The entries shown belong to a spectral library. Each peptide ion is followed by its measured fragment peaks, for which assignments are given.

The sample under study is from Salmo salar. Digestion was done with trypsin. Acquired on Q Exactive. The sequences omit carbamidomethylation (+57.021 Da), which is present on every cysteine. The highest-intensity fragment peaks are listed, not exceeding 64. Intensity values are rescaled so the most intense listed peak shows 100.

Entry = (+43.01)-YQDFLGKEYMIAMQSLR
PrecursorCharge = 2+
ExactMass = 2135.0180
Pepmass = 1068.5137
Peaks
{175.118, 9} y1,{184.073, 19},{207.076, 7} b1,{210.025, 11},{242.150, 8},{244.092, 30} int QD,{288.203, 5} y2,{292.129, 9},
{335.135, 22} b2,{341.107, 6},{389.900, 5},{391.161, 8} int QDF,{407.156, 53},{433.134, 24} b3-NH3,{450.162, 60} b3,{466.264, 9},
{502.249, 8},{503.294, 9} y4,{523.405, 6},{579.343, 6},{597.229, 9} b4,{612.873, 6},{634.329, 8} y5,{705.375, 39} y6,
{722.350, 7},{806.976, 7},{818.451, 18} y7,{821.959, 9},{858.478, 8},{930.510, 7},{949.493, 28} y8,{1047.006, 27},
{1112.558, 49} y9,{1224.597, 11},{1241.602, 81} y10,{1369.706, 26} y11,{1426.722, 100} y12,{1539.805, 43} y13,{1620.955, 21},{1621.953, 25}
Probability correct: 90%

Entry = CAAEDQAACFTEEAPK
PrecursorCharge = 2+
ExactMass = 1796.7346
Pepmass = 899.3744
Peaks
{187.053, 10},{201.087, 15} int AE,{204.080, 68} a2,{226.155, 12} y2-H2O,{232.075, 74} b2,{244.165, 49} y2,{303.112, 100} b3,{315.202, 24} y3,
{355.124, 11},{414.142, 11} b4-H2O,{426.161, 7},{431.175, 6} int TEEA,{432.153, 13} b4,{444.245, 19} y4,{497.198, 5},{515.209, 7},
{529.169, 8} b5-H2O,{547.181, 14} b5,{564.205, 6},{573.288, 13} y5,{644.249, 5},{657.235, 6} b6-H2O,{674.337, 19} y6,{720.265, 5},
{728.264, 5} b7-H2O,{738.271, 7},{746.277, 6} b7,{791.297, 6},{809.311, 8},{821.407, 19} y7,{855.541, 5},{880.340, 2},
{882.542, 4},{963.408, 1},{981.434, 29} y8,{997.445, 2},{1052.469, 49} y9,{1068.471, 1},{1123.508, 35} y10,{1233.540, 2},
{1234.546, 16} y11-NH3,{1251.562, 15} y11,{1349.564, 2} y12-NH3,{1366.592, 20} y12,{1478.640, 5},{1495.632, 11} y13,{1529.511, 2},{1566.667, 12} y14,
{1679.860, 2}
Probability correct: 99%

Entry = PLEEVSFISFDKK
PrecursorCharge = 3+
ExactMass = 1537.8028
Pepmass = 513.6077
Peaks
{160.042, 10},{175.119, 14},{178.053, 12},{183.149, 11} a2,{201.124, 9},{207.113, 9},{210.025, 100},{226.118, 4},
{233.164, 5},{275.207, 12} y2,{278.152, 3},{297.156, 3},{300.955, 4},{302.954, 43},{307.144, 3},{314.149, 3},
{340.186, 10} b3,{347.228, 12},{390.235, 6} y3,{421.193, 3},{469.227, 15} b4,{505.793, 4},{520.258, 9},{523.258, 3},
{531.350, 4},{537.302, 4} y4,{568.291, 3} b5,{624.335, 25} y5,{637.321, 3} b6-H2O,{644.435, 11},{656.350, 3},{663.321, 5},
{737.413, 4} y6,{750.382, 5},{778.386, 3},{797.418, 12},{822.471, 5},{866.443, 3},{893.441, 3},{1022.594, 3},
{1093.630, 3}
Probability correct: 99%